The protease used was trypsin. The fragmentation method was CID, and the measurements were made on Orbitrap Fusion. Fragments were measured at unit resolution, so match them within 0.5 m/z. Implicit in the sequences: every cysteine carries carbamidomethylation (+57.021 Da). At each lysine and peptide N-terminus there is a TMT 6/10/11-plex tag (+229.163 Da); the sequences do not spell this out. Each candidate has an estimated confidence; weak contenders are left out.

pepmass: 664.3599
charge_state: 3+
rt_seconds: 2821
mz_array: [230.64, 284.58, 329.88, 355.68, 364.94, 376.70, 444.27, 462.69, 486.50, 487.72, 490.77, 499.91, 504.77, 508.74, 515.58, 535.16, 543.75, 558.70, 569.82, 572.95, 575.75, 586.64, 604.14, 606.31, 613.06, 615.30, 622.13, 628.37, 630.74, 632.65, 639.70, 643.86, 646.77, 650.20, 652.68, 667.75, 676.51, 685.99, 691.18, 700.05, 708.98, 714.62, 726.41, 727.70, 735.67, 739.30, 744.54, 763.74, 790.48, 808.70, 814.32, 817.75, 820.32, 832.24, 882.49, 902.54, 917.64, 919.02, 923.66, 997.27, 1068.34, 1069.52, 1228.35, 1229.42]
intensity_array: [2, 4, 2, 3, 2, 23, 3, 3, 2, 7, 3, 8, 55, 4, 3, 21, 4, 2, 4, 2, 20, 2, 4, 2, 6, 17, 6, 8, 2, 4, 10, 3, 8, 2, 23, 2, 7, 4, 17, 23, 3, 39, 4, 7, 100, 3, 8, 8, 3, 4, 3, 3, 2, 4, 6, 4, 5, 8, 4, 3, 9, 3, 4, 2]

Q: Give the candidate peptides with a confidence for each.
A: VGLSGAPADACSTAQK
Confidence: 0.99

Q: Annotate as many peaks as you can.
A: 376.70 = y1+ | 486.50 = y2-H2O+ | 504.77 = y2+ | 535.16 = b10++ | 575.75 = y3+ | 586.64 = b4+ | 615.30 = b11++ | 639.70 = y10++ | 676.51 = y4+ | 700.05 = b13-H2O++ | 714.62 = b6+ | 735.67 = b14-H2O++ | 744.54 = b14++ | 763.74 = y5+ | 808.70 = b15++ | 832.24 = y15++ | 923.66 = y6+

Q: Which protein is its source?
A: N-acylneuraminate cytidylyltransferase (CMAS, Q8NFW8), residues 384 to 399.

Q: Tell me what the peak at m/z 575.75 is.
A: The ion y3+ gives the peak at m/z 575.75; it corresponds to the last 3 residues (AQK), charge 1+.

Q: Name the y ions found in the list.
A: y1, y2, y3, y4, y5, y6, y10 and y15.